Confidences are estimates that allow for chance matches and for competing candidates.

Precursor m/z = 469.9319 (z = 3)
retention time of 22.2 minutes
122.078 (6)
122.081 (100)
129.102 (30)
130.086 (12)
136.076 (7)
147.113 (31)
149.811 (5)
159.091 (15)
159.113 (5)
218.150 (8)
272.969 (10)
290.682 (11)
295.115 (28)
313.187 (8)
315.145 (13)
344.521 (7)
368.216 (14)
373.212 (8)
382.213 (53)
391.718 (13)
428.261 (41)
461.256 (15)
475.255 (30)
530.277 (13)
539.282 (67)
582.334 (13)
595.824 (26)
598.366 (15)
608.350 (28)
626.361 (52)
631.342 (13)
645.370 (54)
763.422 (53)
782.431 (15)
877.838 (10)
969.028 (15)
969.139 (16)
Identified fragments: y1-H2O 129.102, y1-NH3 130.086, y1 147.113, immonium W 159.091, y2 218.150, int(QLA) 313.187, int(WQ) 315.145, b7-H2O^2+ 373.212, b7^2+ 382.213, y6^2+ 391.718, b4 428.261, b8^2+ 475.255, b9-H2O^2+ 530.277, b9^2+ 539.282, b10^2+ 595.824, a6 598.366, b6-H2O 608.350, b6 626.361, b11^2+ 631.342, y5 645.370, b7 763.422, y6 782.431
Possible identities: {"RLSAPTHWQLAK": "99%"}
Mods: none | Calculated mass: 1406.7783 Da | Observed mass: 1406.774 Da | Stretches of unproven order: R1-A4, P5-T6

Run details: Sample from Spironucleus salmonicida. Experimental condition: extract: native anti-HA co-immunoprecipitation eluate. The proteins were cleaved with trypsin. The instrument in this experiment was Orbitrap Fusion Lumos.